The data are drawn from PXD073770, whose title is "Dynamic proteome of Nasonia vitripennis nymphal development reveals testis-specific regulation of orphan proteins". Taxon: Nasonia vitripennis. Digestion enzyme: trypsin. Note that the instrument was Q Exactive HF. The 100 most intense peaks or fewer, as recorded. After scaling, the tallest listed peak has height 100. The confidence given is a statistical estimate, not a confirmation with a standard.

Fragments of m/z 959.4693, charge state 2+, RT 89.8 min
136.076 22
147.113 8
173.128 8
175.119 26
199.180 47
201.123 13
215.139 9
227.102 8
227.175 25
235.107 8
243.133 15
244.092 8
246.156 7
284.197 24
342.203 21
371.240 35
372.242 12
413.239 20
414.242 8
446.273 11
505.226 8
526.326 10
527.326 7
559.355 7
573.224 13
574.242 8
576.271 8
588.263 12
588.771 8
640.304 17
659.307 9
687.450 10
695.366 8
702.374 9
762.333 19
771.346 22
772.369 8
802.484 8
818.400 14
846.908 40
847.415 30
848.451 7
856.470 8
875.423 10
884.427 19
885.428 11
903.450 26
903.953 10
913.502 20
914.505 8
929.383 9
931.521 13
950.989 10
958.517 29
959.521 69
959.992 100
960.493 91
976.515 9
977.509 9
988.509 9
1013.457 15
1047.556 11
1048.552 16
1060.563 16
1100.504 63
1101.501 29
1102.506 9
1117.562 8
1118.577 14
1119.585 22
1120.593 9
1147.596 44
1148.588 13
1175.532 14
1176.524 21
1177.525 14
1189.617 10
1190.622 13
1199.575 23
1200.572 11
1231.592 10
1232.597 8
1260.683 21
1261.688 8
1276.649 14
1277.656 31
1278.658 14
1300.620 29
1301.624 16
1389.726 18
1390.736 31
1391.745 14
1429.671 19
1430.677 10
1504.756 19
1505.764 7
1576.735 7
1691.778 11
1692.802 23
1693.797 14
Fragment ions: y1 at 175.12, y6 at 640.30, y7 at 771.35, y8 at 884.43, y10 at 1100.50, y11 at 1199.58, y12 at 1300.62, y13 at 1429.67, y14 at 1576.74, b2 at 227.18, b3 at 342.20, b10 at 1147.60, a2 at 199.18, LDFE internal at 505.23, y8 isotope at 885.43, y10 isotope at 1101.50, y10 2nd isotope at 1102.51, y11 isotope at 1200.57, y12 isotope at 1301.62, y13 isotope at 1430.68
Best candidate: ILDFETVSEIMSSGFSR, almost certain
Mods: none
Precursor error: +2.6 ppm
Species: Nasonia vitripennis
Likely interfering peptide: GLIEIISAAAEYEAIPVR (2+, m/z 958.03): b3 at 284.20, y3 at 371.24, b4 at 413.24, b5 at 526.33, y8 at 976.52, y11 at 1189.62, y12 at 1276.65